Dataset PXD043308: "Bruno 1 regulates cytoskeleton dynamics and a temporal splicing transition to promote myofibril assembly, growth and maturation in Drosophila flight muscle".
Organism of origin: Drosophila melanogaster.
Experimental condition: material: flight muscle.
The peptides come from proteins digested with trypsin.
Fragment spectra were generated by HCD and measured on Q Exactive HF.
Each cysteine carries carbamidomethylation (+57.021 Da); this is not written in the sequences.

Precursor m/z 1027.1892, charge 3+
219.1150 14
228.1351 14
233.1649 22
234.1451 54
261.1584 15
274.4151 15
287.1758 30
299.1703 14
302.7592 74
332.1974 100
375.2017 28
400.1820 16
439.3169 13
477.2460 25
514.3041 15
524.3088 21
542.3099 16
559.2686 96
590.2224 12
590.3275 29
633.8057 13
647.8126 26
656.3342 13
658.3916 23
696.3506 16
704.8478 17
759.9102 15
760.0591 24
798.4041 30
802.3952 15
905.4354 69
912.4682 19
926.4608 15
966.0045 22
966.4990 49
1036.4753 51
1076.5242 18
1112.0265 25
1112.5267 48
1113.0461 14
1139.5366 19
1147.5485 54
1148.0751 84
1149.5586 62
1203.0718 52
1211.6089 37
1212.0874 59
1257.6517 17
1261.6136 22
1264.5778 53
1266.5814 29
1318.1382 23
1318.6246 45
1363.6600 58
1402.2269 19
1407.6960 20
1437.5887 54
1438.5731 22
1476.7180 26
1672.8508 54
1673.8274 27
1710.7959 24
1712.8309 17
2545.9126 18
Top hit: LAFLNVQAAQEALPVIVDIMGEELGWSK plus a calcium ion in place of two protons (+37.947 Da), site not determined
Estimated probability: 0.90
Source protein: Glycerol-3-phosphate dehydrogenase (Gpo1, Q7K569) | Location: 553-580
Peak assignments:
219.1150 14 ?
228.1351 14 internal LN
233.1649 22 internal FL-CO
234.1451 54 y2
261.1584 15 internal FL
274.4151 15 ?
287.1758 30 ?
299.1703 14 internal VQA
302.7592 74 ?
332.1974 100 b3
375.2017 28 internal FLN
400.1820 16 ?
439.3169 13 ?
477.2460 25 y4
514.3041 15 ?
524.3088 21 internal PVIVD
542.3099 16 ?
559.2686 96 ?
590.2224 12 ?
590.3275 29 y5
633.8057 13 ?
647.8126 26 ?
656.3342 13 ?
658.3916 23 b6
696.3506 16 ?
704.8478 17 ?
759.9102 15 ?
760.0591 24 ?
798.4041 30 ?
802.3952 15 ?
905.4354 69 y8
912.4682 19 ?
926.4608 15 ?
966.0045 22 ?
966.4990 49 ?
1036.4753 51 y9
1076.5242 18 y19 2+
1112.0265 25 y20 2+
1112.5267 48 y20 2+ isotope
1113.0461 14 ?
1139.5366 19 ?
1147.5485 54 y21 2+
1148.0751 84 ?
1149.5586 62 y10
1203.0718 52 y22-NH3 2+
1211.6089 37 ?
1212.0874 59 ?
1257.6517 17 ?
1261.6136 22 ?
1264.5778 53 y11
1266.5814 29 ?
1318.1382 23 y24 2+
1318.6246 45 ?
1363.6600 58 y12
1402.2269 19 ?
1407.6960 20 b13
1437.5887 54 ?
1438.5731 22 ?
1476.7180 26 y13
1672.8508 54 y15
1673.8274 27 ?
1710.7959 24 ?
1712.8309 17 ?
2545.9126 18 ?